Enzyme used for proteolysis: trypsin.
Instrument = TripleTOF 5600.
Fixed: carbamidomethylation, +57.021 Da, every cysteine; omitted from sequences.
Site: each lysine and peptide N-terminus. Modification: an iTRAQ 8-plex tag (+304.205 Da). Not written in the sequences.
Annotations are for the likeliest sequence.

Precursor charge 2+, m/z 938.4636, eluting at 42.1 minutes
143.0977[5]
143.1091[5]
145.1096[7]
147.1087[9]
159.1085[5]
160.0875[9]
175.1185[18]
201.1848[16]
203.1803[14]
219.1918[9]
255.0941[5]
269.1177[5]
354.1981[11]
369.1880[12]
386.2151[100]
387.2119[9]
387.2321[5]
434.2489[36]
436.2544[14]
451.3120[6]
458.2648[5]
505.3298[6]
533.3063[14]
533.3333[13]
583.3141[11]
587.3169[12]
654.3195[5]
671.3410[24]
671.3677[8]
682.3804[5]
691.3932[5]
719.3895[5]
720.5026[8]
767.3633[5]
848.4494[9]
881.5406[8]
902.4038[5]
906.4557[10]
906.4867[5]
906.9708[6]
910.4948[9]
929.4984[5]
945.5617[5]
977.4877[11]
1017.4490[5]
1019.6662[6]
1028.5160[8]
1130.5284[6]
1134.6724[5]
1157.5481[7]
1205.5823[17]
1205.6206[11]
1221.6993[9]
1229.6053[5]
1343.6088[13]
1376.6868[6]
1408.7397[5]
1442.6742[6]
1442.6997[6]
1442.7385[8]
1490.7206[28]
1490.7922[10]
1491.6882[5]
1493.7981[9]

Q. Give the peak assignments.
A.
y1: 175.12
y3-NH3: 369.19
y3: 386.22
b1: 434.25
a2: 505.33
b2: 533.33
y6-NH3: 654.32
y6: 671.34
b3: 719.39
b4: 848.45
b5: 977.49
y9: 1028.52
y10: 1157.55
b7: 1205.58
y11: 1343.61
y12: 1442.70
b10: 1490.72

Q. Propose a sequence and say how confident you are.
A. {"EVWEELDGLDPNR": "secure, 99%"}

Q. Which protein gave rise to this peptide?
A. Nucleobindin-1 (Nucb1, Q02819), residues 229 to 241.

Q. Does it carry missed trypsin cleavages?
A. Missed sites: 0.

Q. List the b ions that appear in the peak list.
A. b1, b2, b3, b4, b5, b7 and b10.